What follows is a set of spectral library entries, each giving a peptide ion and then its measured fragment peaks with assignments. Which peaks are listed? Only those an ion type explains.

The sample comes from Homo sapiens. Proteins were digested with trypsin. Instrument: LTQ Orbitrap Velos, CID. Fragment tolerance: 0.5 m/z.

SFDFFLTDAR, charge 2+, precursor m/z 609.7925
207.09 24 a(2)
234.98 23 b(2)
246.15 16 y(2)
350.13 44 b(3)
351.02 7 b(3) M+1
361.22 23 y(3)
462.19 69 y(4)
463.29 7 y(4) M+1
469.13 15 a(4)
497.19 23 b(4)
498.22 4 b(4) M+1
575.30 84 y(5)
576.22 19 y(5) M+1
644.38 29 b(5)
645.25 4 b(5) M+1
722.37 100 y(6)
723.44 23 y(6) M+1
739.33 20 b(6)-H2O
740.34 8 b(6)-H2O M+1
757.31 25 b(6)
758.36 11 b(6) M+1
858.27 11 b(7)
859.35 4 b(7) M+1
869.40 32 y(7)
870.41 14 y(7) M+1
955.41 4 b(8)-H2O
984.34 62 y(8)
985.41 31 y(8) M+1
1044.47 4 b(9)
Posterior probability: 0.99